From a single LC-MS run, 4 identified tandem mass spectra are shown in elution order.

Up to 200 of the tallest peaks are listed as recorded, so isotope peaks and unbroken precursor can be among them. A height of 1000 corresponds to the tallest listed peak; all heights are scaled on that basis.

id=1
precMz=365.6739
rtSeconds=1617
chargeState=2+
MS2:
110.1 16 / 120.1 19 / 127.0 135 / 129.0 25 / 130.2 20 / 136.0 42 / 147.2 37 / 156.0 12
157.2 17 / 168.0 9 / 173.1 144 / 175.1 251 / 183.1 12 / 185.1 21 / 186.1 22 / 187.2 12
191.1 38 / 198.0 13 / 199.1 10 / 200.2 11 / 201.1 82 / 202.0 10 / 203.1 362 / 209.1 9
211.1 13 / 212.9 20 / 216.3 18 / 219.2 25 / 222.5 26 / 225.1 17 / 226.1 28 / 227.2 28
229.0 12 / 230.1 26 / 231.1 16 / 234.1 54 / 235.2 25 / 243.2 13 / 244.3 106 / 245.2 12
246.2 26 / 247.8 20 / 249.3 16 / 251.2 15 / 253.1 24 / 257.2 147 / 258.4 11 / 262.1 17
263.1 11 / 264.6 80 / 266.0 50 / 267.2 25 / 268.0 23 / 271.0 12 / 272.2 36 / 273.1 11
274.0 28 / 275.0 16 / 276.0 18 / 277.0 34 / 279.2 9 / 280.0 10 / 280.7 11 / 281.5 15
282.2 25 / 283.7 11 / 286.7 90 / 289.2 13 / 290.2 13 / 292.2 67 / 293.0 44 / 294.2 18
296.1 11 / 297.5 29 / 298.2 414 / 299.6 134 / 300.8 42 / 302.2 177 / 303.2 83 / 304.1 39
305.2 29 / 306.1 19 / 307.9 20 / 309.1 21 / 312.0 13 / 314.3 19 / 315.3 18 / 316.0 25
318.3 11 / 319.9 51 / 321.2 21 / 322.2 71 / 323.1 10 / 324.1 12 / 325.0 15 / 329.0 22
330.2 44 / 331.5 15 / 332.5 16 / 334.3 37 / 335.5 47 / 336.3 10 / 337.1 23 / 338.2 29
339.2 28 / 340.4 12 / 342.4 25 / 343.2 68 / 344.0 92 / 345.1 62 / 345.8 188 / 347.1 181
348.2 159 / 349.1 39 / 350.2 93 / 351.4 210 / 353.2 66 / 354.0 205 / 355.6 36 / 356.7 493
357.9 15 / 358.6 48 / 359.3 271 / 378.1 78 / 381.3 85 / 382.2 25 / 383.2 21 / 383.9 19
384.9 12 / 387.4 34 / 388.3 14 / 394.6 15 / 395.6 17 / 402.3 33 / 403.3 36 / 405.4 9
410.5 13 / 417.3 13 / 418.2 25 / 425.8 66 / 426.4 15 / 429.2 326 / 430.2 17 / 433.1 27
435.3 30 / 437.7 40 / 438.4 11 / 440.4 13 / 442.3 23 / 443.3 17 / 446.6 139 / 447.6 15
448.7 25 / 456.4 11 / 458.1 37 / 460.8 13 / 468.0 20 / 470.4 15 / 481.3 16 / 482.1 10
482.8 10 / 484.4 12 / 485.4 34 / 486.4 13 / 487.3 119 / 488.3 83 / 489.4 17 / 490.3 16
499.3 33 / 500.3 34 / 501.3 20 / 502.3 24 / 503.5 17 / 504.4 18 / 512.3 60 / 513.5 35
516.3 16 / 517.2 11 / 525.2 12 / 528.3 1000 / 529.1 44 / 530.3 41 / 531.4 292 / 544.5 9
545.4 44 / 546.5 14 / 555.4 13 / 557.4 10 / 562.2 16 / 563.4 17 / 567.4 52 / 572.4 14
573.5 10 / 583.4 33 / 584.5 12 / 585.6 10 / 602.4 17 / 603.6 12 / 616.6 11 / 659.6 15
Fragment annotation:
- y2 +AH, 227.2
- y3 +A, 298.2
- y4 +M, 429.2
- y5 +V, 528.3
- b2 +AM, 203.1
- b3 +V, 302.2
- b4 +M, 433.1
- b2-H2O, 185.1
- a2, 175.1
- parent-H2O²⁺, 356.7
- y4 13C, 430.2
Candidates, best first:
1. AMVMAAH: 0.90
Monoisotopic mass: 729.3302 Da
Bonds covered: 4 of 6
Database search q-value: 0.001

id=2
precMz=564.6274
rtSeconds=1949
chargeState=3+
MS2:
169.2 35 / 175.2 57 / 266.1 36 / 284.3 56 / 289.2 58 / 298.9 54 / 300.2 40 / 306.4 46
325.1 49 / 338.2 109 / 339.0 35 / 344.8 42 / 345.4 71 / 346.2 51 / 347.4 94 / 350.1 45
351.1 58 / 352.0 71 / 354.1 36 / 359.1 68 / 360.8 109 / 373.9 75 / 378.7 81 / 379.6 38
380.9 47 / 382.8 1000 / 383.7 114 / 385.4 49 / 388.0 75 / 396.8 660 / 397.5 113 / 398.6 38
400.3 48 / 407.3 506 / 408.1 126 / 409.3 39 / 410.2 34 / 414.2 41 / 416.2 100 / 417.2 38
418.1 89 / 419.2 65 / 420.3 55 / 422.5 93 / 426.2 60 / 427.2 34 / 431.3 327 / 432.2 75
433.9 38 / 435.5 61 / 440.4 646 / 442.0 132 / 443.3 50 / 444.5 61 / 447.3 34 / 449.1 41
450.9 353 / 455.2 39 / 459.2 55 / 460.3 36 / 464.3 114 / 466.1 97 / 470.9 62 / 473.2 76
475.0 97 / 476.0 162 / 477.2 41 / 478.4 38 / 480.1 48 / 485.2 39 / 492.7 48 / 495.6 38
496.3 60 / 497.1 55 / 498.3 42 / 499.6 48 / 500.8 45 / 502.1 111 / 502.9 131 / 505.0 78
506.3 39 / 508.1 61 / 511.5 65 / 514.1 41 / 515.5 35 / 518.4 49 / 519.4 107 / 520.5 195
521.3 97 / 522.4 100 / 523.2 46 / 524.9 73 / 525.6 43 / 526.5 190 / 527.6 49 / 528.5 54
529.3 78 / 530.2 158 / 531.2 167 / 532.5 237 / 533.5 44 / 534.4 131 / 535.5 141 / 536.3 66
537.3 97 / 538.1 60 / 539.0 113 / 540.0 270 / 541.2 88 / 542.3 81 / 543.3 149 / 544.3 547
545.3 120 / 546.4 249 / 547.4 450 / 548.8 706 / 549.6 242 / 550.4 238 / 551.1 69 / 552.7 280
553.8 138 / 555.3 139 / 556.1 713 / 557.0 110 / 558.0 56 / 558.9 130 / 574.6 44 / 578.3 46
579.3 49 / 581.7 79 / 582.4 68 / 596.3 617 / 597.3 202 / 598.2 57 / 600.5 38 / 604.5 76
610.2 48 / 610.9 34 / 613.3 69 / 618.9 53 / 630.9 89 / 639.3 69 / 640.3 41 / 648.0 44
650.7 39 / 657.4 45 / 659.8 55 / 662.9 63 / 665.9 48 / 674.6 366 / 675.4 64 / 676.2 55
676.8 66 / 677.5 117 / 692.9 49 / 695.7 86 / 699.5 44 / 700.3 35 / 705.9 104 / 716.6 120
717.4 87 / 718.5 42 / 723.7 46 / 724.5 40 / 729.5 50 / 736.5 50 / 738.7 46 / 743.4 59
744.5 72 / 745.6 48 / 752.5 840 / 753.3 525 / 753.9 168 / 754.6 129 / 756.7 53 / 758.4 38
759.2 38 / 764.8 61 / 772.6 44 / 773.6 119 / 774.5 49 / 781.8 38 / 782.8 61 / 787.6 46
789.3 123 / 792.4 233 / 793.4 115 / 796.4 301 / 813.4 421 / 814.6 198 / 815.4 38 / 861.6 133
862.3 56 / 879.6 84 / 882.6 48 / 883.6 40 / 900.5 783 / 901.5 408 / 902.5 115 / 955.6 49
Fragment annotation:
- y5, 530.2
- y6 +W, 716.6
- y7 +P, 813.4
- y8 +S, 900.5
- y8²⁺, 450.9
- y10²⁺ +PV, 548.8
- y12²⁺ +RH, 695.7
- y14²⁺ +GG, 752.5
- y15²⁺ +S, 796.4
- b5, 459.2
- b6 +H, 596.3
- b7²⁺ +P, 347.4
- b8 +V, 792.4
- b8²⁺, 396.8
- b9²⁺ +S, 440.4
- b13²⁺, 674.6
- b15²⁺ +PT, 773.6
- y7²⁺ or b12³⁺, 407.3
- parent-H2O³⁺, 558.9
- b6 13C, 597.3
- b8 13C, 793.4
- y7 13C, 814.6
- y8 13C, 901.5
Candidates, best first:
1. TSGGRHPVSPWGQPTK: 0.99
Monoisotopic mass: 1690.8540 Da
Bonds covered: 12 of 15
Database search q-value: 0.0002

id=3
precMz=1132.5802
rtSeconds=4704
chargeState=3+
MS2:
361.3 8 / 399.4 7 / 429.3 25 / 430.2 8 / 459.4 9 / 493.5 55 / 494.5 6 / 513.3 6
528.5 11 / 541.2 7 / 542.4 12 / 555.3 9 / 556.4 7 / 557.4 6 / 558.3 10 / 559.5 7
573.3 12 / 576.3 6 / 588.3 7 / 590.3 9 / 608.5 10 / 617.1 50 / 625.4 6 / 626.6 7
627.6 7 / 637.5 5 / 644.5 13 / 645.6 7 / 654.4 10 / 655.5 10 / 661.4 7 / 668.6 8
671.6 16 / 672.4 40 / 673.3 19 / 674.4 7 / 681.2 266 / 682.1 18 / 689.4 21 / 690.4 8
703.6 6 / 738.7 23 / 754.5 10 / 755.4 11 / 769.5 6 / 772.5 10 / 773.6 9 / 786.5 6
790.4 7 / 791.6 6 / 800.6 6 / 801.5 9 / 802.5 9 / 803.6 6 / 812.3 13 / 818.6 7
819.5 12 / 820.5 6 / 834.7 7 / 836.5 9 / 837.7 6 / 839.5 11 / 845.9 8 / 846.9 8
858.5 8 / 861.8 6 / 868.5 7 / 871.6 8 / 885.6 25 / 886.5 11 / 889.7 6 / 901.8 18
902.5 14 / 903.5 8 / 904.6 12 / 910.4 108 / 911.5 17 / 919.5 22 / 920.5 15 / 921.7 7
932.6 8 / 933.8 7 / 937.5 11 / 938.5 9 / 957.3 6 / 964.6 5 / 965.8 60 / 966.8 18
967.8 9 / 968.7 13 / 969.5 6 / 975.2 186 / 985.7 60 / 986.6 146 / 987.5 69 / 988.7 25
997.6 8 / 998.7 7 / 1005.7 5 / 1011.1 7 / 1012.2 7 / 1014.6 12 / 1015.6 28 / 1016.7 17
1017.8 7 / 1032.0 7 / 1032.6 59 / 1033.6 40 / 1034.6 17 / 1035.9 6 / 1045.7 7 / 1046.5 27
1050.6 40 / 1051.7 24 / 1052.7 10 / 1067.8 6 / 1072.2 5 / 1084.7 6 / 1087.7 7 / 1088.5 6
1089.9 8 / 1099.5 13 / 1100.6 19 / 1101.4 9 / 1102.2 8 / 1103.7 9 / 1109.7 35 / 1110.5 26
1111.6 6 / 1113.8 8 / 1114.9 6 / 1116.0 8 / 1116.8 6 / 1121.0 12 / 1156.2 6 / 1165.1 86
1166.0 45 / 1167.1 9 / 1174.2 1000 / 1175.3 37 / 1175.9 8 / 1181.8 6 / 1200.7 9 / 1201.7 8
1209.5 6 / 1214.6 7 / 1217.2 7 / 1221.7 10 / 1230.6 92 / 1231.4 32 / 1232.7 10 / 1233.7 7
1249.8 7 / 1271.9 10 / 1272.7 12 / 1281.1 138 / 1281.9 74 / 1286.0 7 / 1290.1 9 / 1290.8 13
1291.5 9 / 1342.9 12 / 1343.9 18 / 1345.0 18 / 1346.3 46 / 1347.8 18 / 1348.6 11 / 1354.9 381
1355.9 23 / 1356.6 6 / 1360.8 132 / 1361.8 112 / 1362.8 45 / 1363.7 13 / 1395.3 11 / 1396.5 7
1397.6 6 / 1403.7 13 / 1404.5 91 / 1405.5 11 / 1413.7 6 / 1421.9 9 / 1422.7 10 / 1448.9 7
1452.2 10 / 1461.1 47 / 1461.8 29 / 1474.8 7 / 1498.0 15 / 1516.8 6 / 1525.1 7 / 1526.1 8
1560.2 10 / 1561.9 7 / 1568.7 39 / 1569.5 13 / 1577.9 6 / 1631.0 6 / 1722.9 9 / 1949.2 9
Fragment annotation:
- y8, 985.7
- y8²⁺, 493.5
- y11 +PYD, 1360.8
- y11²⁺, 681.2
- y12²⁺ +D, 738.7
- y15²⁺ +PVF, 910.4
- y20²⁺, 1230.6
- y21²⁺ +T, 1281.1
- y24²⁺ +NVF, 1461.1
- y26²⁺ +SQ, 1568.7
- b6, 689.4
- b9 +FTI, 1050.6
- b24²⁺, 1461.8
- b6-NH3, 672.4
- b8-H2O, 919.5
- b6-NH3 13C, 673.3
- b6 13C, 690.4
- b8-H2O 13C, 920.5
- b9 13C, 1051.7
- y11 13C, 1361.8
Candidates, best first:
1. FLSQNVFTIPWDEPVFDPYDIREINGRK: 0.99
Monoisotopic mass: 3394.6986 Da
Bonds covered: 11 of 27
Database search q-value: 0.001

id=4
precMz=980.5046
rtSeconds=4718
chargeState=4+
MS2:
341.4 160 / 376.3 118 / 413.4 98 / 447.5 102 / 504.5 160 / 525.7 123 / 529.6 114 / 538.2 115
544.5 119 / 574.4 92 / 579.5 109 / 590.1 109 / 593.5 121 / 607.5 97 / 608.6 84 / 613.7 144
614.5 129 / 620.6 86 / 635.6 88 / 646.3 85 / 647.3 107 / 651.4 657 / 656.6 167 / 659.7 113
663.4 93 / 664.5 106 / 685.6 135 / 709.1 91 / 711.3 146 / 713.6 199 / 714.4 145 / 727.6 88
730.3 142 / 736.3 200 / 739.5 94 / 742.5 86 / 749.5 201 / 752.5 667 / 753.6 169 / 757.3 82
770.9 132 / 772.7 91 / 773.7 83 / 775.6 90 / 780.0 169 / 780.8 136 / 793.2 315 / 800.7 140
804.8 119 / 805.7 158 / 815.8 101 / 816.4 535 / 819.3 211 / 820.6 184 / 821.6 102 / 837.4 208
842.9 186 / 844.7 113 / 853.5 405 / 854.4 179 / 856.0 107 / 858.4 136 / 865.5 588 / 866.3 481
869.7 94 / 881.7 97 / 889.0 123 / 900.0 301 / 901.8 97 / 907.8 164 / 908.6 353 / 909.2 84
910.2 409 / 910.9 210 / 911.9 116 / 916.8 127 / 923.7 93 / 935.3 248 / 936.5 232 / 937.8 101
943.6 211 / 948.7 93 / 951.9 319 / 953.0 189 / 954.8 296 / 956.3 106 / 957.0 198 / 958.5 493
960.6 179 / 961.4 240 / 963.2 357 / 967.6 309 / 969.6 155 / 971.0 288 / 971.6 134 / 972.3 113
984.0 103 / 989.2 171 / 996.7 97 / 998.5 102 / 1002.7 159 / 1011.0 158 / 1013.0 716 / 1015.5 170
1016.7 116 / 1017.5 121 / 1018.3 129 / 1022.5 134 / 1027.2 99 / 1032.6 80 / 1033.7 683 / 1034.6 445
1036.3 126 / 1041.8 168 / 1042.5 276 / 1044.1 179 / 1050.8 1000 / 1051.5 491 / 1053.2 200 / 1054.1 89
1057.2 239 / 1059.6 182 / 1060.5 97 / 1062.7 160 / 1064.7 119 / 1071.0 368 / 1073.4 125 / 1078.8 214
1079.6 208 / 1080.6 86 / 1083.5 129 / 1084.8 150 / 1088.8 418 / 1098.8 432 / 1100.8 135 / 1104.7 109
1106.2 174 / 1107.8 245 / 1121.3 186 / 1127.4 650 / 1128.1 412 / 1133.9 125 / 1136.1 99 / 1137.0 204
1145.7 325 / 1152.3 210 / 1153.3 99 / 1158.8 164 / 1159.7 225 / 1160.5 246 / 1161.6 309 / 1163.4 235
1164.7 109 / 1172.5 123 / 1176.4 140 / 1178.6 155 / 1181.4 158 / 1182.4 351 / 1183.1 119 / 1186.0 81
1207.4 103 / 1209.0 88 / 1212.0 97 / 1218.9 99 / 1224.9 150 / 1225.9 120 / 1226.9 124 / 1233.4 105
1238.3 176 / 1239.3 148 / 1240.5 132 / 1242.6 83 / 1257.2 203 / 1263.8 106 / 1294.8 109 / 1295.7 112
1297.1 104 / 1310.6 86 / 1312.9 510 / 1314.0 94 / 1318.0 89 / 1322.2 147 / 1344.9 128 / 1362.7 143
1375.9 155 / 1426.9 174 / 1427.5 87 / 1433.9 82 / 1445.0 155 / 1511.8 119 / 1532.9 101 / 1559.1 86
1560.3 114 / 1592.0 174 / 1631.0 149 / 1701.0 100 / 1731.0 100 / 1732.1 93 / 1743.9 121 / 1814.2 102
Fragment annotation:
- y3 +TQK, 376.3
- y6 +FGA, 651.4
- y7 +T, 752.5
- y8 +I, 865.5
- y16²⁺, 853.5
- y17²⁺ +I, 910.2
- y20²⁺ +ANT, 1053.2
- y21²⁺ +A, 1088.8
- b8, 837.4
- b17, 1743.9
- b19²⁺ +AA, 943.6
- b22²⁺ +NTI, 1107.8
- y10-H2O, 1032.6
- b10-H2O, 1015.5
- b22-H2O²⁺, 1098.8
- b26-H2O²⁺, 1312.9
- y10 or b21²⁺, 1050.8
- y7 13C, 753.6
- b10-H2O 13C, 1016.7
Candidates, best first:
1. AGYTWGSNPVPNNSNAIAANTIFPAIVQNAITFGATQK: 0.90
Monoisotopic mass: 3917.9701 Da
Bonds covered: 10 of 37
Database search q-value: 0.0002

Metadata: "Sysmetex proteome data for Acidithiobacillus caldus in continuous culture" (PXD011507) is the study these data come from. Sample from Acidithiobacillus caldus. Reference proteome of the acidophilic sulfur-oxidising bacterium Acidithiobacillus caldus grown axenically in continuous culture, part of a biomining project studying planktonic and biofilm cells of single and mixed acidophile cultures on chalcopyrite. The sample: strain: DSM 8584; genome: GCF_000175575.2; setting: axenic continuous culture, 38 °C; medium: Mackintosh basal salt medium with 5 mM potassium tetrathionate, pH 2.0. Peptides were generated by digestion with trypsin. Fragmentation: CID; instrument: LTQ Orbitrap Elite. Expect fragment mass errors of up to 0.5 m/z.